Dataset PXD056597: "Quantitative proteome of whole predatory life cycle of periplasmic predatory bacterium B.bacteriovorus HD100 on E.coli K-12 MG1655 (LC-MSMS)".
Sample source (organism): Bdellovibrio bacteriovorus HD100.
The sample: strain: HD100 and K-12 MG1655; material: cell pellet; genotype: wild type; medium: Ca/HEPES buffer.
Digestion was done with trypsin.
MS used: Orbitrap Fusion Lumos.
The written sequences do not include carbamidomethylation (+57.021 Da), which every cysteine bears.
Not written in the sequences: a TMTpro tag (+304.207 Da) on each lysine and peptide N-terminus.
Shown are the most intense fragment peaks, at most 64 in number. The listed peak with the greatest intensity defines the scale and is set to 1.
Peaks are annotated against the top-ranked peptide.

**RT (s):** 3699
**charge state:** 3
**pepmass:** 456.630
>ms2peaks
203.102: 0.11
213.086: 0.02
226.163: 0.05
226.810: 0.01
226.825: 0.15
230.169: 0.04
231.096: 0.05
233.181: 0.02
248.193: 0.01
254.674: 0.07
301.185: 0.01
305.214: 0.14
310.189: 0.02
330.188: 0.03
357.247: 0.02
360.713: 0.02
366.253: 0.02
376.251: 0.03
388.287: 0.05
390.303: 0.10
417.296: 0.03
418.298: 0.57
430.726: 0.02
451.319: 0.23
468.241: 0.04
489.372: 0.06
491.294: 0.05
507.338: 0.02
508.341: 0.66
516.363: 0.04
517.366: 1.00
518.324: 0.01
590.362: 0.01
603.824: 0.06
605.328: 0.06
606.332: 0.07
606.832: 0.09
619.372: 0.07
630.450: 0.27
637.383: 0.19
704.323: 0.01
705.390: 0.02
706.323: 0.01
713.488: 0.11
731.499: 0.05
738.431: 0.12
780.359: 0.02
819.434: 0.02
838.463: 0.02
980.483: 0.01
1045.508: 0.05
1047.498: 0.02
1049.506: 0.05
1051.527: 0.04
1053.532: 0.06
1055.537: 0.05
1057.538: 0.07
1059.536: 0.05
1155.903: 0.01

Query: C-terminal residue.
It is lysine (K).

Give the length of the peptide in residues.
The peptide is 7 residues long.

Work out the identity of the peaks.
203.102 is internal TE-CO, 213.086 is internal TE-H2O, 226.163 is y1++, 231.096 is internal TE, 254.674 is y2++, 305.214 is intact tag, 310.189 is y3-H2O++, 360.713 is y4-H2O++, 390.303 is a1, 418.298 is b1, 451.319 is y1, 489.372 is a2, 508.341 is y2, 517.366 is b2, 619.372 is y3-H2O, 630.450 is b3, 637.383 is y3, 713.488 is b4-H2O, 731.499 is b4, 738.431 is y4

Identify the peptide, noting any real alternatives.
- IVITEGK: 99%

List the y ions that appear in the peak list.
y1, y2, y3 and y4.

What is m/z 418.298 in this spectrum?
m/z 418.298: b1, the first residue (I), charge 1+.